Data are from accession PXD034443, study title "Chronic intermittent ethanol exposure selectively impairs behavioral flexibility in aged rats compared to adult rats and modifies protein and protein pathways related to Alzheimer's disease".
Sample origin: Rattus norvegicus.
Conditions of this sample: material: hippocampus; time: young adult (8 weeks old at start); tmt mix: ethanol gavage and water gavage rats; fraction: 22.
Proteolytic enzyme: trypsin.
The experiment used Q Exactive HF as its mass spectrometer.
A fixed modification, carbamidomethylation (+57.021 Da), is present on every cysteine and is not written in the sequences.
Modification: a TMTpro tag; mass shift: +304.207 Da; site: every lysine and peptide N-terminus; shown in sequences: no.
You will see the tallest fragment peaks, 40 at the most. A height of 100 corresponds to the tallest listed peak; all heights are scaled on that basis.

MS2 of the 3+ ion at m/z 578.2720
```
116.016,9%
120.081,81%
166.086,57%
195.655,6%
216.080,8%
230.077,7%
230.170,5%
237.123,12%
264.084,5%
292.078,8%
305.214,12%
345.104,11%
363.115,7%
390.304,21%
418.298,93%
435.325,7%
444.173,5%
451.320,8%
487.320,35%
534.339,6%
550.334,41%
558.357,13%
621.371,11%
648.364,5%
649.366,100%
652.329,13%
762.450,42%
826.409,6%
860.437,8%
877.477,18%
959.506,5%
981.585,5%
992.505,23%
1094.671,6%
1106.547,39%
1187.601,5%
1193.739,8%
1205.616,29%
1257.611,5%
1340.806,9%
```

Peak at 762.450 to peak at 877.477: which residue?
The two peaks differ by 115.027; this matches aspartate (D), residue mass 115.027.

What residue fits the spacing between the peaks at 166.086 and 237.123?
The gap equals 71.037 and corresponds to alanine (A), which has a residue mass of 71.037.

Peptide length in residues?
It contains 12 residues.

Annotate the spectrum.
imm(F) at 120.081, y1 at 166.086, int DN at 230.077, y2 at 237.123, int CM-CO at 264.084, int CM at 292.078, tag ion at 305.214, int DDN at 345.104, int CMA at 363.115, a1 at 390.304, b1 at 418.298, int DDNV at 444.173, a2 at 550.334, a3 at 621.371, b3 at 649.366, b4 at 762.450, b5 at 877.477, b6 at 992.505, b7 at 1106.547, b8-H2O at 1187.601, b8 at 1205.616

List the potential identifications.
1. ICALDDNVCMAF 0.99

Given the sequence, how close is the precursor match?
Using the theoretical m/z of 578.2724, one obtains an error of -0.8 ppm.

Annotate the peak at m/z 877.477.
What appears at m/z 877.477 is b5, namely the first 5 residues (ICALD), charge 1+.